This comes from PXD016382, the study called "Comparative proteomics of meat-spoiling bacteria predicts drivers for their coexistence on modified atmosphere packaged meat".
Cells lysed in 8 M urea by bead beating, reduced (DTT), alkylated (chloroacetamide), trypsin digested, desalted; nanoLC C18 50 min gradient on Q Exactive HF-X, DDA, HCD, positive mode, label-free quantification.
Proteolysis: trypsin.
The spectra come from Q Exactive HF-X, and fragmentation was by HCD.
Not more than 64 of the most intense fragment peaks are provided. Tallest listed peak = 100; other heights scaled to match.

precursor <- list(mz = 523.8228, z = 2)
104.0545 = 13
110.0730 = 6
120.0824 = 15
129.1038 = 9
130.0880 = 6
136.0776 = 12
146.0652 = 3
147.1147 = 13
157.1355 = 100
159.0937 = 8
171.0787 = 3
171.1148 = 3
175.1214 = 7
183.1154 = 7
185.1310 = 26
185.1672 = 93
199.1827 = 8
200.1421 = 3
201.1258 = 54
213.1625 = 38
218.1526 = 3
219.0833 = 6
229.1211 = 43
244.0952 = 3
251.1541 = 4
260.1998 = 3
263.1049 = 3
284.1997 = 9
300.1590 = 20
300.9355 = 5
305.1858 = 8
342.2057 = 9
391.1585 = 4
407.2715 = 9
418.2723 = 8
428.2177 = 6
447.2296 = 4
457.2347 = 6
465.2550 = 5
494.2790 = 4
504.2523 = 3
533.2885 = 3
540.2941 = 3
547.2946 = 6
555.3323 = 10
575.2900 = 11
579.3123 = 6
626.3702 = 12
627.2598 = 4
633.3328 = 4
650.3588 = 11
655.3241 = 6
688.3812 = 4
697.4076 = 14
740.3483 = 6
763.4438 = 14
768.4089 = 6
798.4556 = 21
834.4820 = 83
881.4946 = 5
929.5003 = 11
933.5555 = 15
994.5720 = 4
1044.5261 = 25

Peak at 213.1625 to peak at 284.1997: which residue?
Peak-to-peak difference 71.0372; matches alanine (A), residue mass 71.0371.

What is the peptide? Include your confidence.
IVALQDFIK
Est. probability: 99%

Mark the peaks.
- immonium F, 120.0824
- y1-H2O, 129.1038
- y1-NH3, 130.0880
- y1, 147.1147
- a2, 185.1672
- b2, 213.1625
- y2, 260.1998
- b3, 284.1997
- y3, 407.2715
- int(ALQD), 428.2177
- int(LQDF), 504.2523
- y5-NH3, 633.3328
- y5, 650.3588
- y6, 763.4438
- y7, 834.4820
- y8, 933.5555
Looks chimeric with: AIDLLDMTAAHLSAK [z=3] - b2 185.1310, y2 218.1526, b3 300.1590, y3 305.1858, y4 418.2723, y5 555.3323, y6 626.3702, y7 697.4076, y8 798.4556, y9 929.5003, y10 1044.5261